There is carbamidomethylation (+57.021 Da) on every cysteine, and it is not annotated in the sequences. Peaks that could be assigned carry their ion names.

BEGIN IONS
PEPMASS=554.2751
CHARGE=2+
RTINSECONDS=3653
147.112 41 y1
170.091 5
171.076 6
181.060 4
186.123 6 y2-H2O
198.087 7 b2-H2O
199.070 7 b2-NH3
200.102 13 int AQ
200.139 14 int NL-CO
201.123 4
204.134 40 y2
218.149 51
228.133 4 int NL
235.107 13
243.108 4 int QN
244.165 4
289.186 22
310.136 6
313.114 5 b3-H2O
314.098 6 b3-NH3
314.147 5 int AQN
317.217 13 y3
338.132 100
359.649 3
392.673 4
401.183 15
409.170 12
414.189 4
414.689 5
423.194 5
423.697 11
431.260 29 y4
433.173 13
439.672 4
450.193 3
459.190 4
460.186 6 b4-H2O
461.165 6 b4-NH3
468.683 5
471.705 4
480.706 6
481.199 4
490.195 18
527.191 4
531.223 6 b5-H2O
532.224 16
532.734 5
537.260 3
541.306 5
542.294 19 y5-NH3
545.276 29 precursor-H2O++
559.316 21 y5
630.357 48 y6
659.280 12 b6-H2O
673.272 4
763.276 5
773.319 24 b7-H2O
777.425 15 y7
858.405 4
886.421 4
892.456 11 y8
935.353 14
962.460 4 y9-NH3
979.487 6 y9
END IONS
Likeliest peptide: QSDFAQNLGK
Estimated confidence: 99%
Close rivals: none close
Theoretical neutral mass: 1106.5356 Da
Precursor error: +0.0 ppm
Bond coverage: 9 of 9
Source protein: histidine kinase (cheA, Q6MQA1)
Species: Bdellovibrio bacteriovorus
Precursor neutral mass: 1106.536 Da

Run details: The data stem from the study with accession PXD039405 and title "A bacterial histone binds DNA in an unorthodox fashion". Conditions of this sample: organism: Bdellovibrio bacteriovorus; material: cells; extract: whole cell extract; method: Q Exactive, HCD, 120 min gradient. The protein sample was treated with trypsin for digestion. Ions fragmented via HCD.